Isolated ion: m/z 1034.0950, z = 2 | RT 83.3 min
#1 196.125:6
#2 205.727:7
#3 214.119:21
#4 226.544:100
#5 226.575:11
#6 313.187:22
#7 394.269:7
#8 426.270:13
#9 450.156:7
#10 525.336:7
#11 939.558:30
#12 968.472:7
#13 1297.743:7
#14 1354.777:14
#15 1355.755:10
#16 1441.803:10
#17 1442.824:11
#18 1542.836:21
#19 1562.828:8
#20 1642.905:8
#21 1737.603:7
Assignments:
939.56 → y8
1297.74 → y12
1354.78 → y13 +G
1441.80 → y14 +S
1542.84 → y15 +T
214.12 → b2 +NV
313.19 → b3 +V
426.27 → b4 +L
525.34 → b5 +V
Suggested sequence: NVVLVTSGGTTVPLELNVVR (prob. 0.90)
Mods: none | Molecular formula: C91H159N25O29 | Theoretical neutral mass: 2066.1736 Da | Mass error: +0.9 ppm | Bond coverage: 8 of 19 | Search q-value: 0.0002 | Order not shown by the fragments: N1-V2, G9-V12, P13-R20

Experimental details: The sample material stems from Fomitopsis pinicola. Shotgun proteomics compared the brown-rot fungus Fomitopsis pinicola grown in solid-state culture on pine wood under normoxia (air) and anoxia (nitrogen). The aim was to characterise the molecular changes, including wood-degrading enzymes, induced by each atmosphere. The protein sample was treated with trypsin for digestion. The instrument was Orbitrap Exploris 480.